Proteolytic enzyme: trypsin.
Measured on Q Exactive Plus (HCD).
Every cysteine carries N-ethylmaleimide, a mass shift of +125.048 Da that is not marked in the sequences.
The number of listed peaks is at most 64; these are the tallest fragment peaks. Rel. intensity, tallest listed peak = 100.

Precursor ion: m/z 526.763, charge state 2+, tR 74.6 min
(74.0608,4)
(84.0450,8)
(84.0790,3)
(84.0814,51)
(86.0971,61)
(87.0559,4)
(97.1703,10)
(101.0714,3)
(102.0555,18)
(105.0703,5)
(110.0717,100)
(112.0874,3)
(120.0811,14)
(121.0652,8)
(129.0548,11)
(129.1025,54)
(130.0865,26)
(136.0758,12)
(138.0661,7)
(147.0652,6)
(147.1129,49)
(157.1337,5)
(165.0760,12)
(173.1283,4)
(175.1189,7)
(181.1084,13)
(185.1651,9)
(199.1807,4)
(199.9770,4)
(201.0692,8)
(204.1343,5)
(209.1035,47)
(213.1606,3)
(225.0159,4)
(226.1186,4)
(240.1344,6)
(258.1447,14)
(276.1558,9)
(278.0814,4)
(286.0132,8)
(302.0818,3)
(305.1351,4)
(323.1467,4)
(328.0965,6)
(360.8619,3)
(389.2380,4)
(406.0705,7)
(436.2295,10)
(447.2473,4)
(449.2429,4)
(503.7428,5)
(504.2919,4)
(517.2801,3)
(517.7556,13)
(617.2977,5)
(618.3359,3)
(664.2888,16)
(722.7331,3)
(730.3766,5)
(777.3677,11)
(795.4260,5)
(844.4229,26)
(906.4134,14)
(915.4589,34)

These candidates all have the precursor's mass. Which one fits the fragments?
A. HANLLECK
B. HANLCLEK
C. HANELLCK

B - HANLCLEK. Matched fragment ions of the b and y series: 9 for A, 13 for B and 7 for C.

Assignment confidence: 99%
Assigned peaks: y1 at 147.11 | y2 at 276.16 | y3 at 389.24 | y4 at 617.30 | y5 at 730.38 | y6 at 844.42 | y7 at 915.46 | b2 at 209.10 | b3 at 323.15 | b4 at 436.23 | b5 at 664.29 | b6 at 777.37 | b7 at 906.41 | y1-H2O at 129.10 | y1-NH3 at 130.09 | y2-H2O at 258.14 | b3-H2O at 305.14 | a2 at 181.11 | parent-H2O^2 at 517.76 | immonium E-H2O at 84.05 | immonium K-NH3 at 84.08 | immonium L/I at 86.10 | immonium N at 87.06 | immonium E at 102.06 | immonium H at 110.07